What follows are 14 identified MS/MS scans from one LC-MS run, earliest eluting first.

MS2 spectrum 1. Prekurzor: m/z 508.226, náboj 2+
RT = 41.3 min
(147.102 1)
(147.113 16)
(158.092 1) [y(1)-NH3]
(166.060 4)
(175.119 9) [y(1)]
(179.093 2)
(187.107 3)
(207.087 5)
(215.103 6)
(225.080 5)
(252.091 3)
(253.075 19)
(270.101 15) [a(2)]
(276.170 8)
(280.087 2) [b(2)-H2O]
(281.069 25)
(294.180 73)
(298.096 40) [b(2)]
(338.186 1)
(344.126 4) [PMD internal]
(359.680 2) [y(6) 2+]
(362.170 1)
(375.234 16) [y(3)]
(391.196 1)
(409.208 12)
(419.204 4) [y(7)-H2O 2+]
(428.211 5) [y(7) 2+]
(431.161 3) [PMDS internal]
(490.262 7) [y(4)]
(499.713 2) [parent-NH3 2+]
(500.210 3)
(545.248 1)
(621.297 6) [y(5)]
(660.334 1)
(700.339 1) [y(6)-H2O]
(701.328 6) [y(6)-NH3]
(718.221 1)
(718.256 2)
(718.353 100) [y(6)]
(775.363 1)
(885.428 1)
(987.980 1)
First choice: C[Carbamidomethyl]HPMDSIR
Match probability: 0.99
Mods: carbamidomethylation on C1
Chemical formula: C40H66N14O13S2
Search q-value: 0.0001
Neutral mass: 1014.437 Da

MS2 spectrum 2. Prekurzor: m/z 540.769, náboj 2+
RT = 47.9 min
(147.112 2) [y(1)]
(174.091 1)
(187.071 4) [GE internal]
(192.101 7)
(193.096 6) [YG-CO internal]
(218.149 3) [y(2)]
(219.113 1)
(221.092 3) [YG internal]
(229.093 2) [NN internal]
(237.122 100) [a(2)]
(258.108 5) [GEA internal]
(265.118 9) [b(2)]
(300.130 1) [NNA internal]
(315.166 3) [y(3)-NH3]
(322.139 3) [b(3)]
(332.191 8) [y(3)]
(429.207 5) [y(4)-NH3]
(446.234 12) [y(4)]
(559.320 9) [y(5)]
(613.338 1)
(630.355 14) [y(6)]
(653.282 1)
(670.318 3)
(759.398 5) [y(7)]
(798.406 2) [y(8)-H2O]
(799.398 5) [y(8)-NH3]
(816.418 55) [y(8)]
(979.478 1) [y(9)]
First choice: TYGEALNNAK
Match probability: 0.99
Mods: none
Chemical formula: C46H73N13O17
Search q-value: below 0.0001
Neutral mass: 1079.523 Da

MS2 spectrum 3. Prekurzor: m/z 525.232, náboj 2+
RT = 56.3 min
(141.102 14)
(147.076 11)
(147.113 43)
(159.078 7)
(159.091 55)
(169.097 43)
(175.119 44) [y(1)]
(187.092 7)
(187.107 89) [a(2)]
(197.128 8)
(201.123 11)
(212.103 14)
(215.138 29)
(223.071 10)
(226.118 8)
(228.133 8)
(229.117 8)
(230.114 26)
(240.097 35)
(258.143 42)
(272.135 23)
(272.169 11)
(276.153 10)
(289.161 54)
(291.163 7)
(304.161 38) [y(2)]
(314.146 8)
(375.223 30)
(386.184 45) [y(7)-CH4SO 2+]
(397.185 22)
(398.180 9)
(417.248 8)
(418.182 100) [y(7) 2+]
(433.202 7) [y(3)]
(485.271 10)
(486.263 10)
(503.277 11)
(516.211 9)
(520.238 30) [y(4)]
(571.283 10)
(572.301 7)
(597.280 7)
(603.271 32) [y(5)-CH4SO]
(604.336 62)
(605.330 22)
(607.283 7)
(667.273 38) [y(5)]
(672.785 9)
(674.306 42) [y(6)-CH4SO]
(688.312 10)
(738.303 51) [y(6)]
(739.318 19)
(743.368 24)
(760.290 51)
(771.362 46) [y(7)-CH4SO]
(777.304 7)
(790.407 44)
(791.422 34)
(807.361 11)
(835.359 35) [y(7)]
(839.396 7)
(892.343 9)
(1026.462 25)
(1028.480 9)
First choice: DVPAM[Oxidation]SEER
Match probability: 0.99
Mods: oxidation on M5
Chemical formula: C41H68N12O18S
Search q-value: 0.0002
Neutral mass: 1048.449 Da

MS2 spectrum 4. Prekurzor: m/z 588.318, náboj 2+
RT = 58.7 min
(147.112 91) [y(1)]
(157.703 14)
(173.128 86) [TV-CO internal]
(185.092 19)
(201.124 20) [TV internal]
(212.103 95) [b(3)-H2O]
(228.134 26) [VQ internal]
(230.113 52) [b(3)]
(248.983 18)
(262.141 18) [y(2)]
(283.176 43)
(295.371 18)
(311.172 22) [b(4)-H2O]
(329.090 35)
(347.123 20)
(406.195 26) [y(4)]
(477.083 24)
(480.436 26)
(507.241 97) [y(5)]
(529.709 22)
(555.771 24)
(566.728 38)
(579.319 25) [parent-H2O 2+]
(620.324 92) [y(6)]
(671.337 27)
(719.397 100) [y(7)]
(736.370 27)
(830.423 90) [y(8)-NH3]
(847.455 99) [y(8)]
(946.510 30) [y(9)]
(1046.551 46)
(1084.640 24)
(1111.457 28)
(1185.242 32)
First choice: GATVQVITGSDK
Match probability: 0.99
Mods: none
Chemical formula: C49H86N14O19
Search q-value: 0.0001
Neutral mass: 1174.621 Da

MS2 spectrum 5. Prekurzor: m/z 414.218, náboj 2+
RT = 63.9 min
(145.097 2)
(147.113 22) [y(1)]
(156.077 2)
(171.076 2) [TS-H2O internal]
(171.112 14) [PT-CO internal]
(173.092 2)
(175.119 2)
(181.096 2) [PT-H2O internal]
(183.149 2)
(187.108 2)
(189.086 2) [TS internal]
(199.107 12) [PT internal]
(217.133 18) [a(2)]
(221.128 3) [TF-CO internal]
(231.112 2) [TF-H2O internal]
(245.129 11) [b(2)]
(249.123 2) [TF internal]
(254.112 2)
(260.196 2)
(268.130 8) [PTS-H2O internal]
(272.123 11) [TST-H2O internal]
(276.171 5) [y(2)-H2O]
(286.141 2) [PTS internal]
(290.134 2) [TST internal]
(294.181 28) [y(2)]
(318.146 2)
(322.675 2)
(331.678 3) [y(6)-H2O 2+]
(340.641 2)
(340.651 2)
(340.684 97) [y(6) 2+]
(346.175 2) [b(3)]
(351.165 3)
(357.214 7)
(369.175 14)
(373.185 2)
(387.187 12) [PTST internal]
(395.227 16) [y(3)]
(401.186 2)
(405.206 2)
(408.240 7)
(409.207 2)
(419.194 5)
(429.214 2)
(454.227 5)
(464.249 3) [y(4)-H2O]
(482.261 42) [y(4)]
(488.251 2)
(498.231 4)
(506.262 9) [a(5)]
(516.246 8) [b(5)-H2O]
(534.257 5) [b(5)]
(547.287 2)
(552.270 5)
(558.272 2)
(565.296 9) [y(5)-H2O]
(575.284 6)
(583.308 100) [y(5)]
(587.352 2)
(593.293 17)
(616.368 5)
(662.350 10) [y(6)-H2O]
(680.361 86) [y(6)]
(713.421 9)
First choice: FPTSTFK
Match probability: 0.99
Mods: none
Chemical formula: C40H58N8O11
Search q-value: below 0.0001
Neutral mass: 826.421 Da

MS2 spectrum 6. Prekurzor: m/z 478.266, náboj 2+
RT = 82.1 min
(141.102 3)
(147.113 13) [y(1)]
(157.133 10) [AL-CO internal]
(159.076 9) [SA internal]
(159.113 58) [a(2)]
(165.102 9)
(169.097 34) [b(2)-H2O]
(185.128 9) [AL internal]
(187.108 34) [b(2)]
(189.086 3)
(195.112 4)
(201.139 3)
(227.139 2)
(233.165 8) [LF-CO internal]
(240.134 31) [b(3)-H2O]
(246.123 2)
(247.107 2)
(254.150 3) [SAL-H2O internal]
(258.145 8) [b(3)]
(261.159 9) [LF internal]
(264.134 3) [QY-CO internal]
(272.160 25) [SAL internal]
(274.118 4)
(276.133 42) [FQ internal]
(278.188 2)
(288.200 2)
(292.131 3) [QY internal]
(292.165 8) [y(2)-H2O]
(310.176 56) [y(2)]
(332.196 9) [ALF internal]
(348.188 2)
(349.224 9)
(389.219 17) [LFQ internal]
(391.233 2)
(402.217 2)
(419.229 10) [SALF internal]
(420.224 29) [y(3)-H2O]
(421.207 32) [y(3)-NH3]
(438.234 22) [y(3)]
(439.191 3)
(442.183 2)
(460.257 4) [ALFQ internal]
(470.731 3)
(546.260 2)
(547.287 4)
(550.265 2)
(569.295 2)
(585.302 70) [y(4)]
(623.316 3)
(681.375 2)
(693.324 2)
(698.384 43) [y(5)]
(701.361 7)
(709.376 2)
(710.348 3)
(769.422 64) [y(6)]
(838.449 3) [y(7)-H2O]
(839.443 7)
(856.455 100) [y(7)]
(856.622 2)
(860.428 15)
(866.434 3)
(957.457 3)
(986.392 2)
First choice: VSALFQYK
Match probability: 0.99
Mods: none
Chemical formula: C46H70N10O12
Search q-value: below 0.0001
Neutral mass: 954.517 Da

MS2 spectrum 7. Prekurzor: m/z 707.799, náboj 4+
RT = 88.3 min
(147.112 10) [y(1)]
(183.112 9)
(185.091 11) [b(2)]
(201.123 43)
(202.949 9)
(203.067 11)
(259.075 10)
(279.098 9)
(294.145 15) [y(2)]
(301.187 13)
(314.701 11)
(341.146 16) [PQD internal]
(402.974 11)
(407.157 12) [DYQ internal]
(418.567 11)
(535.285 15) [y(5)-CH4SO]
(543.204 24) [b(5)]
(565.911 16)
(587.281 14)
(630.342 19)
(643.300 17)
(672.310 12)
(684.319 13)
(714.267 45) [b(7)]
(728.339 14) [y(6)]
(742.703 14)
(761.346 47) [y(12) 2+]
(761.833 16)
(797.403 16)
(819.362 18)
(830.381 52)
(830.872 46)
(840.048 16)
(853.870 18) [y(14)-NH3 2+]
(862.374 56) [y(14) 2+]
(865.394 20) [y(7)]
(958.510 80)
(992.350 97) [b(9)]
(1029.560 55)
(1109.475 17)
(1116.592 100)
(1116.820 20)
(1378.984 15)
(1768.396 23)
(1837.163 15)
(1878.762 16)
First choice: SPQDDNGYDISDYQDIHHEFGTM[Oxidation]K
Match probability: 0.90
Mods: oxidation on M23
Chemical formula: C120H170N32O46S
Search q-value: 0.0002
Neutral mass: 2827.167 Da

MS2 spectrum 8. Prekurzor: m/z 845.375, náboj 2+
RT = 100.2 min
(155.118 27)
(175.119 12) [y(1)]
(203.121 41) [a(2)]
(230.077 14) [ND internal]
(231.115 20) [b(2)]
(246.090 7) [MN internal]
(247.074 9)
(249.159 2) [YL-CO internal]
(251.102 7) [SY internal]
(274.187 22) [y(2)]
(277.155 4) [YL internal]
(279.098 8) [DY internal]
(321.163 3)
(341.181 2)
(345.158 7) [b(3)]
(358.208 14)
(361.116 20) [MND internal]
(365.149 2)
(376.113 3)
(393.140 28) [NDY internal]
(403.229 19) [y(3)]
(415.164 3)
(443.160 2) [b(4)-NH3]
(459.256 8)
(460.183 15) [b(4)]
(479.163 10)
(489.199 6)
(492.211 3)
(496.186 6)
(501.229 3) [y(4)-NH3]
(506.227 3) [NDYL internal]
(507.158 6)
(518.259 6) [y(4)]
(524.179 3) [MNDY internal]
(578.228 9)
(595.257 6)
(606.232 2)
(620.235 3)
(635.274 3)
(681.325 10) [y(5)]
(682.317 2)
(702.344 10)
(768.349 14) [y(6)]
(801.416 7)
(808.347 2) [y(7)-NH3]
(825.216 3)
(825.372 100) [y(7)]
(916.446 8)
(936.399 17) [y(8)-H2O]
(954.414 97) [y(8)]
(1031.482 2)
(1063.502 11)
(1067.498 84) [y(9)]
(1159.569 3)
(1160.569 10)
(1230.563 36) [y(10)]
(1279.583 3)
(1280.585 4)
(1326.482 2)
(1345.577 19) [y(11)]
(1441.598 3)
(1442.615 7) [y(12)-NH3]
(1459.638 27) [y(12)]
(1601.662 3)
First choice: VMNDYLEGSYDEVR
Match probability: 0.99
Mods: none
Chemical formula: C72H108N18O27S
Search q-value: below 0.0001
Neutral mass: 1688.735 Da
Likely interfering peptide: MDYSEFDVGGETPNK, charge 2, m/z 844.86; its peaks: b(2) 247.074, y(3) 358.208, y(4) 459.256, y(7) 702.344, y(10) 1063.502, y(12) 1279.583

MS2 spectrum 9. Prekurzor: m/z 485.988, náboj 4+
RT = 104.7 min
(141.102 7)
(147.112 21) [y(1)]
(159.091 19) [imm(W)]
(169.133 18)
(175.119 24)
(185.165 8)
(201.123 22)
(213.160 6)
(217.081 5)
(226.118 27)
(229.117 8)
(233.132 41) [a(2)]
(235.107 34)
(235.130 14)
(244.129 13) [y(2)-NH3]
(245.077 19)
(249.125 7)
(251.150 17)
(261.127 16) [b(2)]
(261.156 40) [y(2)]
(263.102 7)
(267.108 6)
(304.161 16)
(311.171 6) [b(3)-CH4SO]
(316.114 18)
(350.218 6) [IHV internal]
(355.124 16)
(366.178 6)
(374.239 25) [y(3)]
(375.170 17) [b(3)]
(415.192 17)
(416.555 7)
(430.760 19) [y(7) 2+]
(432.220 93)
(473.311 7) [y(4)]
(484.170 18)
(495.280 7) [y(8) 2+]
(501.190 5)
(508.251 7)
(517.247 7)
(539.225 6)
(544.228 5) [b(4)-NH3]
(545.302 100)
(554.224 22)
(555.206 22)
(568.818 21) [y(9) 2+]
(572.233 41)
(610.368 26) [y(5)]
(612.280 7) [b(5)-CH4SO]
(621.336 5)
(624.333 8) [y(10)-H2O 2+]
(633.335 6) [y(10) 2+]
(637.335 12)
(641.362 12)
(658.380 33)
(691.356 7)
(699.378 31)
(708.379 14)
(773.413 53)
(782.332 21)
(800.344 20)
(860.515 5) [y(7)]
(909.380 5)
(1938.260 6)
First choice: M[Oxidation]INWDEFEHIHVINK
Match probability: 0.99
Mods: oxidation on M1
Chemical formula: C88H129N23O25S
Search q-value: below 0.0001
Neutral mass: 1939.923 Da

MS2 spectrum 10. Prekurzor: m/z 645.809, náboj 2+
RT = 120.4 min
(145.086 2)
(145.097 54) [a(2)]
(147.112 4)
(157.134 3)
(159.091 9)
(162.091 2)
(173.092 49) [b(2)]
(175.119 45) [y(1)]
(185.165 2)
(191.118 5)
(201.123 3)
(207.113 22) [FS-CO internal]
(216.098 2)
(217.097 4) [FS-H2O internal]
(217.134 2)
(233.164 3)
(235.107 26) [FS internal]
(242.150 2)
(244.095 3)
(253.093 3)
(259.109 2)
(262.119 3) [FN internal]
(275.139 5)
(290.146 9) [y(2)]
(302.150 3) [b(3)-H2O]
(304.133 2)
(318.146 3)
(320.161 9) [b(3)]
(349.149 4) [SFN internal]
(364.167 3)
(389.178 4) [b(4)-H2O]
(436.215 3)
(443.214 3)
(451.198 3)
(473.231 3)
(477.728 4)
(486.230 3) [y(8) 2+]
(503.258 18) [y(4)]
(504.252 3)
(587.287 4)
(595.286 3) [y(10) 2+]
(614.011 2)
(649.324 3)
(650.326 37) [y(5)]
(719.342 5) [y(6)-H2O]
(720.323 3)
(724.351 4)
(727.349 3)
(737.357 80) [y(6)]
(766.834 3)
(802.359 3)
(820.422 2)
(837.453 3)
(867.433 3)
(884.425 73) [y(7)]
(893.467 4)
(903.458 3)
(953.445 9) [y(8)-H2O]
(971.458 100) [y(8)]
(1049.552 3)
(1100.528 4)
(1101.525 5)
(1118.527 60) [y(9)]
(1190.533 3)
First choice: TAFSFSFNVDR
Match probability: 0.99
Mods: none
Chemical formula: C59H83N15O18
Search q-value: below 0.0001
Neutral mass: 1289.603 Da

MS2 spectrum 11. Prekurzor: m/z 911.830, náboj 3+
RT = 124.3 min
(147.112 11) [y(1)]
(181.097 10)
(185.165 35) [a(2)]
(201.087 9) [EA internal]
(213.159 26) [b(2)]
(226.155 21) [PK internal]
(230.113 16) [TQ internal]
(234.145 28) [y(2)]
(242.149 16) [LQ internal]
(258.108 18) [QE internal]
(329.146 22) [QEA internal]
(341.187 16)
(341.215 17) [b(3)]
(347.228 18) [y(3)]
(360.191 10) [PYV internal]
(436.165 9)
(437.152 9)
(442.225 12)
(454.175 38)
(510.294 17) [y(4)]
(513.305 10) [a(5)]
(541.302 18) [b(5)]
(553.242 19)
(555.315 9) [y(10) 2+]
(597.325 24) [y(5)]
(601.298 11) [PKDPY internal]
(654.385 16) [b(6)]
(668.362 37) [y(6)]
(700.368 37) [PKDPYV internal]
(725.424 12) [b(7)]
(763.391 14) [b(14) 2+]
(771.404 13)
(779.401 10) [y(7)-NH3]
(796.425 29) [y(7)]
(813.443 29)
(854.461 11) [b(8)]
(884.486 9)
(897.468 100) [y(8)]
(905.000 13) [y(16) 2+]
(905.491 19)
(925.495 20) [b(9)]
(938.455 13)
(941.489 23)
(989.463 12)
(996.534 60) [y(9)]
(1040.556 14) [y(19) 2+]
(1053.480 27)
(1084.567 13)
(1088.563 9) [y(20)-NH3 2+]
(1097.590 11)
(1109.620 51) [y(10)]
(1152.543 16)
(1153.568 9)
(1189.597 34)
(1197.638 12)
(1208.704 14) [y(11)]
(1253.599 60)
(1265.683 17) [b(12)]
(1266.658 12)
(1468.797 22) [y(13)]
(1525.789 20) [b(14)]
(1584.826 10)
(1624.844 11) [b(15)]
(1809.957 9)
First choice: VLQEALAEAPKDPYVLVTQASYLSK
Match probability: 0.99
Mods: none
Chemical formula: C125H201N29O39
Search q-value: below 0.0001
Neutral mass: 2732.468 Da

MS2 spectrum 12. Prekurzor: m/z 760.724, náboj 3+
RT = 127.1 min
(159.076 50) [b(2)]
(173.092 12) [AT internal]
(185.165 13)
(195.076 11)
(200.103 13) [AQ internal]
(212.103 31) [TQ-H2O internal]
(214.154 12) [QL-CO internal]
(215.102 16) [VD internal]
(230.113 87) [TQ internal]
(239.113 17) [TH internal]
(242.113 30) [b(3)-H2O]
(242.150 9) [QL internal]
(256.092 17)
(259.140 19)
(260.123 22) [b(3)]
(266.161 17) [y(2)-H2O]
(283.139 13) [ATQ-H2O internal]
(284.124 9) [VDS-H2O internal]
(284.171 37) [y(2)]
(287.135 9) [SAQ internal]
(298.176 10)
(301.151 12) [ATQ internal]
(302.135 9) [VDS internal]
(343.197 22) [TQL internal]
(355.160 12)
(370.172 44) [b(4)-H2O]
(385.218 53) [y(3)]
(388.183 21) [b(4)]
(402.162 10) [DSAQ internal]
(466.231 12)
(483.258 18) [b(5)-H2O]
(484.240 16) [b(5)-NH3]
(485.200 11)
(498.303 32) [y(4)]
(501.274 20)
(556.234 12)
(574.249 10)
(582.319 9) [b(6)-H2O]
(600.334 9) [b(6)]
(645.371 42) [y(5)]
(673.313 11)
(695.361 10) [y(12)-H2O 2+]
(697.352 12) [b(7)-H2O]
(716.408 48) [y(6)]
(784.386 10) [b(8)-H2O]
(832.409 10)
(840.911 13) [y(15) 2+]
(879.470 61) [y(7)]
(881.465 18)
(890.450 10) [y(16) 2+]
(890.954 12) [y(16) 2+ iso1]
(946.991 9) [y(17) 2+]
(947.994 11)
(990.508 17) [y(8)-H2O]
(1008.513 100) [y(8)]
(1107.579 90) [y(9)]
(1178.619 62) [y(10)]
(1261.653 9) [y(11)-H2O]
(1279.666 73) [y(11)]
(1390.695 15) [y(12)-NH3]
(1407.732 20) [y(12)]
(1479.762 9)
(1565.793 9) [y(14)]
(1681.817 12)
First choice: SATQLVDSAQTAVEYAFLTHK
Match probability: 0.99
Mods: none
Chemical formula: C101H158N26O34
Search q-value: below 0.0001
Neutral mass: 2279.150 Da

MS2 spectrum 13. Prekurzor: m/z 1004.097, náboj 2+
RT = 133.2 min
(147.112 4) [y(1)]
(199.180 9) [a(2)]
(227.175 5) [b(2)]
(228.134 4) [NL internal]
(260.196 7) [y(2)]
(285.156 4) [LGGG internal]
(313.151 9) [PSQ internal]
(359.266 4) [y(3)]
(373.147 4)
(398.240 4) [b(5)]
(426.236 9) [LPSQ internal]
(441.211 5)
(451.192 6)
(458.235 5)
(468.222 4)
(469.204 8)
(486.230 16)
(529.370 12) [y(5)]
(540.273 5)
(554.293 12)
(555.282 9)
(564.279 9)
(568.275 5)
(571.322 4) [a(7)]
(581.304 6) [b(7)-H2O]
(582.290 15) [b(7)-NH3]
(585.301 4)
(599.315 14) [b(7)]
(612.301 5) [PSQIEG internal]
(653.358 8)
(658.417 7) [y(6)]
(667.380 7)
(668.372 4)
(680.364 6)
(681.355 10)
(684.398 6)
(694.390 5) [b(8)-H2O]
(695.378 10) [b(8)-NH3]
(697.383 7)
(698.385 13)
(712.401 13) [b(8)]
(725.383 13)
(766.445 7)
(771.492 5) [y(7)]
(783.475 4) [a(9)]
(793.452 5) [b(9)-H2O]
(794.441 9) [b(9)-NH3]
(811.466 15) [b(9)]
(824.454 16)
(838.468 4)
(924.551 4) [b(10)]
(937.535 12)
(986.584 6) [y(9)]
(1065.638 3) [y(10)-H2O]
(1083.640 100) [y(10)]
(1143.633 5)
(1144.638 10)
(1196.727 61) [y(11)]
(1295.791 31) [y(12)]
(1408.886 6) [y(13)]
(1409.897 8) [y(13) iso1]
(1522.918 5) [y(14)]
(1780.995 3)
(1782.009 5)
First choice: ILGGGSNLVLPSQIEGLVLK
Match probability: 0.99
Mods: none
Chemical formula: C91H159N23O27
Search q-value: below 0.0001
Neutral mass: 2006.179 Da

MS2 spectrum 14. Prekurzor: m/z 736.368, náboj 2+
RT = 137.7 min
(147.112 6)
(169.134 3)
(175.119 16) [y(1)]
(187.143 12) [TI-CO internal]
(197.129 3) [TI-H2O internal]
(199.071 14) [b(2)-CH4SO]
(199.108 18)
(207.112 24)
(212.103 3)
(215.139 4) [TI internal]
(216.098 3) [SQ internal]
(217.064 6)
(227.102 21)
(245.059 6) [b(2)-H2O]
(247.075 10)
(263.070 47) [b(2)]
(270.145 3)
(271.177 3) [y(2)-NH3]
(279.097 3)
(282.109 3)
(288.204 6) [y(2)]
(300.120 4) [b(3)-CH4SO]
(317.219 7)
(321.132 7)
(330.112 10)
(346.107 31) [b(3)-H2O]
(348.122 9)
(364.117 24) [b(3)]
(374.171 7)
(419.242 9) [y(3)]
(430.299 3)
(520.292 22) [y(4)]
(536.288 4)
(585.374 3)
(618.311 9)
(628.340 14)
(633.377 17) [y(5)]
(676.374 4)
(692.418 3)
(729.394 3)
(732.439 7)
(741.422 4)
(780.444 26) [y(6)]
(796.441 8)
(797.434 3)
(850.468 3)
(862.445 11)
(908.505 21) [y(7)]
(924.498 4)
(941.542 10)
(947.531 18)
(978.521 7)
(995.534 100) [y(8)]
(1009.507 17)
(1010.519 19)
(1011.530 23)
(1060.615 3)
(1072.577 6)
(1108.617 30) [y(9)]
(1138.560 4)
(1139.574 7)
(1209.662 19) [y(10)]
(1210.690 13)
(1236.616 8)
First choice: M[Oxidation]DTISQFLTMIR
Match probability: 0.99
Mods: oxidation on M1
Chemical formula: C63H106N16O20S2
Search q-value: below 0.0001
Neutral mass: 1470.721 Da

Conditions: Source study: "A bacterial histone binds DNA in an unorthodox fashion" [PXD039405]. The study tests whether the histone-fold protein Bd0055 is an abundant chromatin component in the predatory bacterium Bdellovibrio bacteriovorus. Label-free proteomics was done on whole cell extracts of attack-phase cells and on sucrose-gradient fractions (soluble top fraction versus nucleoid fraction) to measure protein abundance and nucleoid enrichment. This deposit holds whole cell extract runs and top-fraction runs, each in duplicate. Whole cell extracts or sucrose-gradient fractions digested with LysC/trypsin (iST PreOmics kit); nano-LC C18 with DMSO/formic acid gradients; data-dependent positive mode on Q Exactive (HCD) or LTQ Orbitrap Velos (CID); MaxQuant label-free quantification. Conditions of this sample: organism: Bdellovibrio bacteriovorus; material: cells; extract: whole cell extract; method: Q Exactive, HCD, 120 min gradient. Digestion enzyme: trypsin. Fragmentation mode: HCD.